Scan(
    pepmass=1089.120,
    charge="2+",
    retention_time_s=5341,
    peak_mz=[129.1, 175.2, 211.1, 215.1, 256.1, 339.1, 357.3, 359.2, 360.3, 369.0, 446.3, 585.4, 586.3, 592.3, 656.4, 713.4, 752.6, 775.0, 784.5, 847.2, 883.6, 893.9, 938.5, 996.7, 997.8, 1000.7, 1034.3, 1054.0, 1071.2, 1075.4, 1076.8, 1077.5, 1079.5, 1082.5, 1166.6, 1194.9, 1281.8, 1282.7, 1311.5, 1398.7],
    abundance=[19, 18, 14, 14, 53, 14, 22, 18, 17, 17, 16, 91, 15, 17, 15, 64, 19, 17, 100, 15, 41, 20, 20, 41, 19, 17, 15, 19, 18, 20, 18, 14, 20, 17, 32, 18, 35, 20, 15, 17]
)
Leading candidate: ALALTQGQIDGLLVAQPELAR
Estimated confidence: 0.50
Competing matches: AIALTQGQIDGLLVAQPELAR, probability 0.50
Precursor neutral mass: 2176.225 Da
Fragment assignments (first sequence): y1 = 175.2; b3 = 256.1; y3 = 359.2; y5 = 585.4; y5 M+1 = 586.3; y6 = 713.4; y7 = 784.5; y8 = 883.6; y9 = 996.7; y9 M+1 = 997.8; y20^2+ = 1054.0; y11 = 1166.6; y12 = 1281.8; y12 M+1 = 1282.7

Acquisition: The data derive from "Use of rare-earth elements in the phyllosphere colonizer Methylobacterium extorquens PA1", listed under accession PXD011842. Species of origin: Methylorubrum extorquens PA1. The sample: strain: PA1; material: bacterial cells; setting: in planta (Arabidopsis thaliana phyllosphere). The protease used was trypsin. The mass spectrometer used was Orbitrap Fusion, with HCD as the fragmentation method. Fragments were measured at unit resolution, so match them within 0.5 m/z.